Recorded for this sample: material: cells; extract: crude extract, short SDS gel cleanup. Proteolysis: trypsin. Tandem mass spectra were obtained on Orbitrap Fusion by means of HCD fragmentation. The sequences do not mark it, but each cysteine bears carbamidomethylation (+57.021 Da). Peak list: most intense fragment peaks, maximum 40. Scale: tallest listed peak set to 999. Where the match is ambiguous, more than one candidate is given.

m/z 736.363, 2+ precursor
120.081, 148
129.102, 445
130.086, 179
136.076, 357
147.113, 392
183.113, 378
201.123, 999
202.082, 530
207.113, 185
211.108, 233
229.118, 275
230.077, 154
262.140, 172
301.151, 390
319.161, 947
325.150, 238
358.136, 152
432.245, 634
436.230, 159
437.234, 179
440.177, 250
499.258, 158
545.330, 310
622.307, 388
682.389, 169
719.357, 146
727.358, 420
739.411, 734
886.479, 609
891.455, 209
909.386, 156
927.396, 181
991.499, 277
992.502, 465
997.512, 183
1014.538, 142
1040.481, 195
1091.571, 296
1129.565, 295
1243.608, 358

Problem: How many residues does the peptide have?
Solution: Its length is 13 residues.

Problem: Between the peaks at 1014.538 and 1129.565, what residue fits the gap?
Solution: Observed 115.027, residue mass 115.027, matched to aspartate (D).

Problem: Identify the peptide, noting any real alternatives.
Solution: EVNDQFGHIIGDK
Confidence: 0.99

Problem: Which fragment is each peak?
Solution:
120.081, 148 [imm. F]
129.102, 445 [y_1-H2O+]
130.086, 179 [y_1-NH3+]
136.076, 357 [?]
147.113, 392 [y_1+]
183.113, 378 [?]
201.123, 999 [a_2+]
202.082, 530 [ND-CO internal]
207.113, 185 [?]
211.108, 233 [b_2-H2O+]
229.118, 275 [b_2+]
230.077, 154 [ND internal]
262.140, 172 [y_2+]
301.151, 390 [y_3-H2O+]
319.161, 947 [y_3+]
325.150, 238 [b_3-H2O+]
358.136, 152 [NDQ internal]
432.245, 634 [y_4+]
436.230, 159 [?]
437.234, 179 [?]
440.177, 250 [b_4-H2O+]
499.258, 158 [y_9-NH3++]
545.330, 310 [y_5+]
622.307, 388 [y_11++]
682.389, 169 [y_6+]
719.357, 146 [?]
727.358, 420 [p-H2O++]
739.411, 734 [y_7+]
886.479, 609 [y_8+]
891.455, 209 [?]
909.386, 156 [b_8-H2O+]
927.396, 181 [b_8+]
991.499, 277 [?]
992.502, 465 [?]
997.512, 183 [y_9-NH3+]
1014.538, 142 [y_9+]
1040.481, 195 [b_9+]
1091.571, 296 [?]
1129.565, 295 [y_10+]
1243.608, 358 [y_11+]

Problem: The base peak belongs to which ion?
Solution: m/z: 201.123 | Ion: a_2+ | Description: the first 2 residues (EV), charge 1+, minus CO

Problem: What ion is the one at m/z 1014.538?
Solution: m/z 1014.538 is due to y_9+, that is, the last 9 residues (QFGHIIGDK), charge 1+.

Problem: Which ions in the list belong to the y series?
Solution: y1, y2, y3, y4, y5, y6, y7, y8, y9, y10 and y11.